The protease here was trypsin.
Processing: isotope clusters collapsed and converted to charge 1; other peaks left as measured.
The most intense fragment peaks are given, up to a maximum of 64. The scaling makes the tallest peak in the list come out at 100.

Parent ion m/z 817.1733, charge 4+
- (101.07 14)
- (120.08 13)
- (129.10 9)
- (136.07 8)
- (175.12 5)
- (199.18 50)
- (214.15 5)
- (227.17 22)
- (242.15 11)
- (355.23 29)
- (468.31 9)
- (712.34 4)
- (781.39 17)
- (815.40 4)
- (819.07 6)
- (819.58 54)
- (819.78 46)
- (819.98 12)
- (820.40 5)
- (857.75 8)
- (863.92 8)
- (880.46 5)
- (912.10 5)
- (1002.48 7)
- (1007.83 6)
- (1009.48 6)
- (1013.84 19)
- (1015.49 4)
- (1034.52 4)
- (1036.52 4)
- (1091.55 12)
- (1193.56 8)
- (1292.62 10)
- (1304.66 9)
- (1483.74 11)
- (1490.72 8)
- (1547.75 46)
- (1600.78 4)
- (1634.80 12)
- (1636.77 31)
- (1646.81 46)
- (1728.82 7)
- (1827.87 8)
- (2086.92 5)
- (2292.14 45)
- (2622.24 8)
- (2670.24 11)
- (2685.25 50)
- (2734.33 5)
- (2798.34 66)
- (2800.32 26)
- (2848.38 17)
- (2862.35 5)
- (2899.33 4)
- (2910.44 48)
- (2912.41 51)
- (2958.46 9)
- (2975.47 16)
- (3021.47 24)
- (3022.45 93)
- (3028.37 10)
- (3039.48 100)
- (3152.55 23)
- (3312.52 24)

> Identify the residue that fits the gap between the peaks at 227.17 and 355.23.
Gap of 128.06 observed, consistent with residue mass 128.06 for glutamine (Q).

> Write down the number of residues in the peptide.
The peptide is 28 residues long.

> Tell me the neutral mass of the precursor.
(m/z − 1.00728) × 4 = 3264.664 Da.

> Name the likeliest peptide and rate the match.
IIQLLDDYPKC[Carbamidomethyl]FIVGADNVGSKQM[Oxidation]QQIR, probability 99%

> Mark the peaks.
immonium Q 101.07, immonium F 120.08, immonium Y 136.07, y1 175.12, a2 199.18, int(IQ-CO) 214.15, b2 227.17, int(IQ) 242.15, b3 355.23, b4 468.31, y15-NH3^2 815.40, y21^3 819.07, y16^2 880.46, y26^3 1013.84, y8 1034.52, y9 1091.55, y11 1304.66, y14-CH4SO 1483.74, y13 1490.72, y14 1547.75, y15 1646.81, y20 2292.14, y23 2685.25, y24-CH4SO 2734.33, y24 2798.34, y26-CH4SO 2975.47, y26-H2O 3021.47, y26-NH3 3022.45, y26 3039.48, y27 3152.55

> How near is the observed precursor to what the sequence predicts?
From the calculated m/z, 817.1732, an error of +0.2 ppm follows.

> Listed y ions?
y1, y8, y9, y11, y13, y14, y15, y16, y20, y21, y23, y24, y26 and y27.

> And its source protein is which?
Putative ribosomal protein uL10-like (RPLP0P6, Q8NHW5, Homo sapiens), residues 17 to 44; number of other genes with the same peptide: 2.